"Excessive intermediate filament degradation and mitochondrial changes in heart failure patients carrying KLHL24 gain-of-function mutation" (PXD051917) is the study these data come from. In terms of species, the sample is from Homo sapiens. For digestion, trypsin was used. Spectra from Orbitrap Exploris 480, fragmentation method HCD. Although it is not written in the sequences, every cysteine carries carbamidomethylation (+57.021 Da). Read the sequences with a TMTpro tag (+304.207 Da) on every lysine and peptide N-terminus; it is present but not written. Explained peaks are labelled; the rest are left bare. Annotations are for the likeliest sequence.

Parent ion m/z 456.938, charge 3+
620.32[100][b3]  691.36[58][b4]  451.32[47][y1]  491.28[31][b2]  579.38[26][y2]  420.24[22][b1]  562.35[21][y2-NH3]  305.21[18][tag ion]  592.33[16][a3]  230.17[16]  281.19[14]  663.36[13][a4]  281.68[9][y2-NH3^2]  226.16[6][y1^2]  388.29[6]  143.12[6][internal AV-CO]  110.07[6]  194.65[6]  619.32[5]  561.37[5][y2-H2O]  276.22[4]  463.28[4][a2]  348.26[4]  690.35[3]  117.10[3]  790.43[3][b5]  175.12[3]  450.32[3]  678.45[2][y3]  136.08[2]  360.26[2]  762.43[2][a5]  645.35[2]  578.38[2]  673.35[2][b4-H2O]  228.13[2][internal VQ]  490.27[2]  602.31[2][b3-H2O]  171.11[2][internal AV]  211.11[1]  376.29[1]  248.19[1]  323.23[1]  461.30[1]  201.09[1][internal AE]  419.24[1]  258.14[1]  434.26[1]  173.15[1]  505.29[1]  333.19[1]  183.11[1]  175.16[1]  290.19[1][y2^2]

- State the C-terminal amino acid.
  Residue: lysine (K).

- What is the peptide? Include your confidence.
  {"DAEAVQK": "firm"}

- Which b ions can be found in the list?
  b1, b2, b3, b4 and b5.

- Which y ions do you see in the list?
  y1, y2 and y3.

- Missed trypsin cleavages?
  No missed sites.